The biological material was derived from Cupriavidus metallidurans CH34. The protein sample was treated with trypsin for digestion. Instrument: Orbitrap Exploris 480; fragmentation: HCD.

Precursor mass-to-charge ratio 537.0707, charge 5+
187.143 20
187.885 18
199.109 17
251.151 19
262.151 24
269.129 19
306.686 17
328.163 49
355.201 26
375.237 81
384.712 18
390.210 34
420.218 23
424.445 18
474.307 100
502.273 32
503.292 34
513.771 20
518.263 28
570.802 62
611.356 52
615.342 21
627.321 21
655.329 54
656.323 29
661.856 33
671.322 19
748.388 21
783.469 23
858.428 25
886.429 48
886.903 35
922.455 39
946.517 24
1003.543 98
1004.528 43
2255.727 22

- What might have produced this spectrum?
  PTGVYHLAAGGETTWHGYATHVLSR (very high)

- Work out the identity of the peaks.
  262.15 -> y2, 375.24 -> y3, 474.31 -> y4, 611.36 -> y5, 946.52 -> y8, 1003.54 -> y9, 502.27 -> y9++, 570.80 -> y10++, 886.43 -> y16++, 199.11 -> b2, 355.20 -> b4, 518.26 -> b5, 655.33 -> b6, 328.16 -> b6++, 384.71 -> b7++, 420.22 -> b8++, 251.15 -> internal-HL

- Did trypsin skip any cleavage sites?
  Count: 0.

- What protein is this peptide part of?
  dTDP-4-dehydrorhamnose reductase (rfbD, Q1LJR9), residues 218 to 242.